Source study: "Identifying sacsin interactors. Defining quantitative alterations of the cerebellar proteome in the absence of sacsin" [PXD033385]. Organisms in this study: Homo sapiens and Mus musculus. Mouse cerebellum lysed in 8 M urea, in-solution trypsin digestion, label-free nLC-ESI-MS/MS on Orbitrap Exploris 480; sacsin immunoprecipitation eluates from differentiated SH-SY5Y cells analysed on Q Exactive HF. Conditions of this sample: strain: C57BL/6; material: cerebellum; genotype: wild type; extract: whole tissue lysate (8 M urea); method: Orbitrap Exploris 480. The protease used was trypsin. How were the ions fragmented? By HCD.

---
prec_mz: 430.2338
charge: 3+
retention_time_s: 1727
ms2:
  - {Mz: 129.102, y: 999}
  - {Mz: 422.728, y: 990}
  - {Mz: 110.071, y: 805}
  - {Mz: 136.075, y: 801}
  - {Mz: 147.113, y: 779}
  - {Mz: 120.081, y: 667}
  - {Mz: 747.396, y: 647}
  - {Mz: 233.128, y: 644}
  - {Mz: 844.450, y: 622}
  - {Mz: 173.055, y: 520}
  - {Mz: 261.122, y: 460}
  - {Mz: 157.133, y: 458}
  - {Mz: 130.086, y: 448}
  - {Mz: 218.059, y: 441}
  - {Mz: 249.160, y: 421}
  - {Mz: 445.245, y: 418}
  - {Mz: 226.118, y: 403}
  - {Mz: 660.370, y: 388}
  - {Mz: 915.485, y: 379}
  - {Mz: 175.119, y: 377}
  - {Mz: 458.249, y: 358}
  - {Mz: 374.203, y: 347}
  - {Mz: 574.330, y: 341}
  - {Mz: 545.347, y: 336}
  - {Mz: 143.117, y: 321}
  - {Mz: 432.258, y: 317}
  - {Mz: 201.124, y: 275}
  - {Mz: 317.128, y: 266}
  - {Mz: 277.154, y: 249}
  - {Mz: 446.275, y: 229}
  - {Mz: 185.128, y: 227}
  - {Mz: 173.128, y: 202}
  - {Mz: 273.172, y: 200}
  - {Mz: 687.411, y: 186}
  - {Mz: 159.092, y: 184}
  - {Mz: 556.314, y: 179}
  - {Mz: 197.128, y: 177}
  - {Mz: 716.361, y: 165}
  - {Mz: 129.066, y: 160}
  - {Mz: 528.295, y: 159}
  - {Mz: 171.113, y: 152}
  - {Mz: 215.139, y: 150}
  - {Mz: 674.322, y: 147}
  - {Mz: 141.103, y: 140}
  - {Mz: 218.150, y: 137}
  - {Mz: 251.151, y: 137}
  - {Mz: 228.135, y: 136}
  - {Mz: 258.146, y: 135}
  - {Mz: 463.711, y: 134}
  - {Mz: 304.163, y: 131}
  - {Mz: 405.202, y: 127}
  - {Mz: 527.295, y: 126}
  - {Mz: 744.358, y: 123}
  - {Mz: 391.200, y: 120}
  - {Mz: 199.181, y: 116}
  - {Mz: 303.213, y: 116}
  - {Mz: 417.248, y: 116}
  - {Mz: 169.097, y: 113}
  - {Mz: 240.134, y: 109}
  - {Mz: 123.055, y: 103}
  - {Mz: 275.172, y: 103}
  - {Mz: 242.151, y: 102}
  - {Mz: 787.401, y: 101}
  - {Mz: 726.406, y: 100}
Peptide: PYIAPSDLERK
Match confidence: confident
Could also be: -
PTMs: none
Cleavages seen: 9 of 10
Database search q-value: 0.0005
Matched peaks: [(129.102, "y1-H2O"), (422.728, "y7++"), (136.075, "immonium Y"), (147.113, "y1"), (747.396, "y6"), (233.128, "a2"), (844.450, "y7"), (261.122, "b2"), (157.133, "int. IA-CO"), (130.086, "y1-NH3"), (249.160, "int. YI-CO"), (445.245, "b4"), (660.370, "y5"), (915.485, "y8"), (458.249, "y8++"), (374.203, "b3"), (545.347, "y4"), (432.258, "y3"), (277.154, "int. YI"), (185.128, "int. IA"), (273.172, "y4++"), (716.361, "a7"), (141.103, "int. AP-CO"), (744.358, "b7"), (303.213, "y2"), (417.248, "a4"), (169.097, "int. AP")]